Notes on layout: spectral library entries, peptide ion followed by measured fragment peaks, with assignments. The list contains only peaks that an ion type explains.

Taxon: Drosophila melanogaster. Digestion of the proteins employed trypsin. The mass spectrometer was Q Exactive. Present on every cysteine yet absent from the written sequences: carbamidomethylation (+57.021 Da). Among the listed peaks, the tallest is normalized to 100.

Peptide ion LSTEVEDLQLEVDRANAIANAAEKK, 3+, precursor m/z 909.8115
201.123 19 b2
203.102 9 int. TE-CO
213.086 8 int. TE-H2O
229.117 8 int. EV
231.097 23 int. TE
275.207 15 y2
284.159 24 b3-H2O
300.118 10 int. STE-H2O
312.154 7 int. TEV-H2O
318.128 10 int. STE
330.165 10 int. TEV
344.144 5 int. VED
403.219 5 a4
404.252 5 y3
413.201 15 b4-H2O
417.197 10 int. STEV
431.212 15 b4
475.286 6 y4
502.287 5 a5
512.271 6 b5-H2O
530.281 8 b5
546.322 5 y5
660.369 6 y6
686.372 5 y13^2+
731.402 15 y7
735.904 11 y14^2+
774.349 7 b7
800.423 17 y15^2+
844.482 4 y8
856.965 30 y16^2+
911.990 5 y17-H2O^2+
912.490 9 y17-NH3^2+
915.527 5 y9
920.994 32 y17^2+
977.536 30 y18^2+
1026.535 10 y19-NH3^2+
1035.051 47 y19^2+
1090.566 12 y20-H2O^2+
1099.572 100 y20^2+
1140.590 6 y21-NH3^2+
1149.106 68 y21^2+
1204.626 7 y22-H2O^2+
1213.631 29 y22^2+
1255.642 4 y23-NH3^2+
1256.707 9 y12
1264.157 24 y23^2+
1307.674 20 y24^2+
1794.884 6 b16-H2O
Reliability: very strong

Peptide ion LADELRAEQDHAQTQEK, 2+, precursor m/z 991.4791
258.146 5 y2-H2O
386.202 4 y3-H2O
387.187 6 y3-NH3
404.213 7 y3
505.260 46 y4
633.323 22 y5
698.392 8 b6
704.356 32 y6
739.354 23 b13^2+
777.390 15 y13^2+
780.874 15 b14-H2O^2+
789.879 13 b14^2+
841.419 55 y7
841.907 30 y14^2+
853.909 27 b15^2+
898.464 15 b8
909.927 5 b16-NH3^2+
918.426 62 b16^2+
956.453 6 y8
982.476 72 prec-H2O^2+
982.976 100 prec-NH3^2+
1026.514 17 b9
1141.550 77 b10
1278.612 24 b11
1349.638 28 b12
1477.688 34 b13
Reliability: very strong

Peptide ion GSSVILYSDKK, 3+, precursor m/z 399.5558
84.081 22 imm K-NH3
86.097 100 imm L/I
117.066 19 a2
127.050 7 b2-H2O
129.102 33 y1-H2O
130.086 7 y1-NH3
136.076 58 imm Y
145.061 16 b2
147.113 12 y1
185.165 11 int. VI-CO
187.108 18 y3-NH3^2+
199.180 12 int. IL-CO
213.160 9 int. VI
214.083 4 b3-H2O
227.176 9 int. IL
244.129 3 int. DK
257.197 3 y2-H2O
275.207 24 y2
300.192 9 int. SVI
313.150 3 b4-H2O
331.161 3 b4
390.237 4 y3
433.753 9 y7^2+
477.267 16 y4
494.225 3 int. YSDK
640.335 61 y5
753.415 35 y6
866.500 18 y7
Reliability: very strong

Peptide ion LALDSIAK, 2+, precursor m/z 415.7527
84.081 4 imm K-NH3
86.097 100 imm L/I
129.102 4 y1-H2O
130.086 1 y1-NH3
147.113 4 y1
157.133 37 a2
185.128 20 b2
200.139 2 y2-H2O
201.123 2 y2-NH3
218.150 11 y2
229.118 2 int. LD
298.140 4 int. LDS-H2O
300.155 2 int. ALD
316.149 7 int. LDS
331.235 3 y3
387.187 6 int. ALDS
401.240 2 y4-NH3
418.265 9 y4
482.259 2 b5-H2O
533.293 8 y5
646.377 17 y6
717.413 10 y7
Reliability: very strong

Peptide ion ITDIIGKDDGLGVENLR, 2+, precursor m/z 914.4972
175.119 22 y1
199.180 6 int. II-CO
201.123 22 int. DI-CO
215.139 5 b2
227.174 6 int. II
228.134 7 int. NL
229.118 28 int. DI
312.154 9 b3-H2O
330.165 66 b3
415.256 38 a4
443.248 45 b4
636.839 9 y12^2+
687.384 8 y6
693.366 9 y13^2+
857.478 31 y8
905.986 7 prec-NH3^2+
972.504 22 y9
1087.542 43 y10
1215.631 12 y11
1272.652 100 y12
1385.741 25 y13
Reliability: very strong